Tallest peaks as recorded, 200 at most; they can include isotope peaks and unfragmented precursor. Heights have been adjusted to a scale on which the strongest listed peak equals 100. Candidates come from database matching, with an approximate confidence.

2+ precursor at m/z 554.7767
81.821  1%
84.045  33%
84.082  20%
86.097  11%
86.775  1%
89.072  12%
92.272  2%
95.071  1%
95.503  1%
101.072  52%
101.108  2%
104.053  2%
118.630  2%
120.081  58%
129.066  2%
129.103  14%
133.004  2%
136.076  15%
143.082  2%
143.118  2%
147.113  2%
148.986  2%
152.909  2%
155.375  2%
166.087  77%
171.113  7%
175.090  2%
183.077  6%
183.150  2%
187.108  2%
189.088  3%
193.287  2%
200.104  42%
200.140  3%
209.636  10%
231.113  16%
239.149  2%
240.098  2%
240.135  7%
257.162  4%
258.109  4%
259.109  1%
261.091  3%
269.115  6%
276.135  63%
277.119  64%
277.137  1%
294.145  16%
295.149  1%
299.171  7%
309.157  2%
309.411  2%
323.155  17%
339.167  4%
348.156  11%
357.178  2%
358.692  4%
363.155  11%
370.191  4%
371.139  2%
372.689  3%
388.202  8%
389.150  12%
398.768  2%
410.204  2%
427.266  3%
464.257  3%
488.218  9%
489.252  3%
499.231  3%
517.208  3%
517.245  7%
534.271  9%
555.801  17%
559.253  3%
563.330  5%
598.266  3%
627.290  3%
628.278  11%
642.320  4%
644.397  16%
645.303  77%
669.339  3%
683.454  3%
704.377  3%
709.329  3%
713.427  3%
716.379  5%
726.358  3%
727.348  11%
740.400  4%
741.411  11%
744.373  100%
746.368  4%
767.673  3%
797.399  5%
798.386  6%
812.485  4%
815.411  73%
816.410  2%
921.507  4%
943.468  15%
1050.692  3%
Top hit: KQMEQVAQF
Estimated confidence: 0.99
Share of listed intensity explained: 77%
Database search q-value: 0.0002
Organism: Homo sapiens
Measured neutral mass: 1107.539 Da
Peak assignments: 166.087 [y1 +F]; 294.145 [y2 +Q]; 257.162 [b2 +KQ]; 388.202 [b3 +M]; 517.245 [b4 +E]; 645.303 [b5 +Q]; 323.155 [b5(2+)]; 744.373 [b6 +V]; 372.689 [b6(2+)]; 815.411 [b7 +A]; 943.468 [b8 +Q]; 276.135 [y2-H2O]; 277.119 [y2-NH3]; 348.156 [y3-NH3]; 239.149 [b2-H2O]; 240.135 [b2-NH3]; 370.191 [b3-H2O]; 499.231 [b4-H2O]; 627.290 [b5-H2O]; 628.278 [b5-NH3]; 726.358 [b6-H2O]; 727.348 [b6-NH3]; 797.399 [b7-H2O]; 798.386 [b7-NH3]; 101.108 [a1]; 489.252 [a4]; 716.379 [a6]; 143.118 [internal-VA-CO]; 171.113 [internal-VA]; 200.104 [internal-AQ]; 240.098 [internal-EQ-H2O]; 258.109 [internal-EQ]; 261.091 [internal-ME]; 299.171 [internal-QVA]; 339.167 [internal-EQV-H2O]; 357.178 [internal-EQV]; 371.139 [internal-QME-H2O]; 389.150 [internal-QME]; 488.218 [internal-MEQV]; 517.208 [internal-QMEQ]; 84.045 [imm(E-H2O)]; 84.082 [imm(K-NH3)]; 101.072 [imm(Q)]; 104.053 [imm(M)]; 120.081 [imm(F)]; 277.137 [y2-H2O+i]; 295.149 [y2+i]; 816.410 [b7+i]

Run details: Material from Homo sapiens was analysed. Sample details: material: ovarian tumor tissue; clinical group: high-grade serous ovarian carcinoma; extract: MHC class I immunoprecipitated peptides (W6/32). Measurement was carried out with no protease digestion. Which instrument? Q Exactive HF.